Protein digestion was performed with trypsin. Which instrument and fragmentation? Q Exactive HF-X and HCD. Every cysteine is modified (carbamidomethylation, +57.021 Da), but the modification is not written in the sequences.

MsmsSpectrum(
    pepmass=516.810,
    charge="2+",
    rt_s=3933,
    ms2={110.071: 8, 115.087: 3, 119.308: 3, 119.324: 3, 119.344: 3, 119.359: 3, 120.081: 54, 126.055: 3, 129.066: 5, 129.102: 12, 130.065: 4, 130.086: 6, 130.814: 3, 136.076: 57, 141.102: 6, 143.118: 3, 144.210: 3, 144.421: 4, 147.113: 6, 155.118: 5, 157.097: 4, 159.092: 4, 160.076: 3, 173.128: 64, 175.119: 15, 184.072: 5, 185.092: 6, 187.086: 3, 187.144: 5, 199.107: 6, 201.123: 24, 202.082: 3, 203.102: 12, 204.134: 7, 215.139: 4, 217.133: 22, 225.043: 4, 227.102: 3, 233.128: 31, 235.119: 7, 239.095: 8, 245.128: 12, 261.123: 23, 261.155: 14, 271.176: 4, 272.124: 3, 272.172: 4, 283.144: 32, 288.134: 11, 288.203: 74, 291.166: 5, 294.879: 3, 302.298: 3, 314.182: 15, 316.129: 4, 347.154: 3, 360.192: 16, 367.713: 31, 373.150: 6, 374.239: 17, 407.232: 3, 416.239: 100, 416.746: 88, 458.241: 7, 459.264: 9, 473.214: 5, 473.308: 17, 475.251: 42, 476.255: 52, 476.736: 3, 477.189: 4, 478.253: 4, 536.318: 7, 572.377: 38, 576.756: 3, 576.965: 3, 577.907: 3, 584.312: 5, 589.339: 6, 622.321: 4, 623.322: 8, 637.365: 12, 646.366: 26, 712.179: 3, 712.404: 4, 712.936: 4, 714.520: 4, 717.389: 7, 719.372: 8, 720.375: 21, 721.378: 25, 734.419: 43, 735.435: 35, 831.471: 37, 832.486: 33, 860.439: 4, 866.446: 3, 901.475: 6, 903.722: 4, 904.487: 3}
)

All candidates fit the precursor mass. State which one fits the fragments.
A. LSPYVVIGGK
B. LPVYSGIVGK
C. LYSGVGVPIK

A
The counts of b and y ions that match are 10 for A, 3 for B and 1 for C.

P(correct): 0.99
Peaks accounted for: 129.102 = y1-H2O; 130.086 = y1-NH3; 136.076 = imm Y; 147.113 = y1; 173.128 = a2; 201.123 = b2; 204.134 = y2; 261.155 = y3; 360.192 = internal PYV; 374.239 = y4; 416.746 = y8²⁺; 473.308 = y5; 572.377 = y6; 735.435 = y7; 832.486 = y8
Probable co-eluting peptide: TVPPTFTLR (2+), giving 175.119 = y1; 288.203 = y2; 536.318 = y4; 637.365 = y5; 734.419 = y6; 831.471 = y7